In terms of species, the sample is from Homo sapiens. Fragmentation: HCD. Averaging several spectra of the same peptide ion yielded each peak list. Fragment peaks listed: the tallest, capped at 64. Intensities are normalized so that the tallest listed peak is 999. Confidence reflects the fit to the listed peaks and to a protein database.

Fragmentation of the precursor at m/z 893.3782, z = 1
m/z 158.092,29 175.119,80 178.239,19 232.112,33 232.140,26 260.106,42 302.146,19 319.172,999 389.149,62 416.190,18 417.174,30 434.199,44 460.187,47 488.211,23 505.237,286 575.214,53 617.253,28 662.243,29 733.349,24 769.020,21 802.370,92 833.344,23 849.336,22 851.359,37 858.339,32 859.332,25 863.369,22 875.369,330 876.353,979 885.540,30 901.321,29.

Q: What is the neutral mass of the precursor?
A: It is 892.371 Da, since (m/z − 1.00728) × 1 gives that value.

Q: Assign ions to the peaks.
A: [(175.119, "y1 +R"), (232.140, "y2 +G"), (319.172, "y3 +S"), (434.199, "y4 +D"), (505.237, "y5 +A"), (733.349, "y7 +VE"), (260.106, "b2 +C[Carbamidomethyl]V"), (389.149, "b3 +E"), (460.187, "b4 +A"), (575.214, "b5 +D"), (662.243, "b6 +S"), (416.190, "y4-H2O"), (417.174, "y4-NH3"), (488.211, "y5-NH3"), (617.253, "y6-NH3"), (232.112, "a2"), (875.369, "precursor-H2O"), (876.353, "precursor-NH3")]

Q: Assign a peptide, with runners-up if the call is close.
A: C[Carbamidomethyl]VEADSGR (99%)

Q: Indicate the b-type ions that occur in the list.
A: b2, b3, b4, b5 and b6.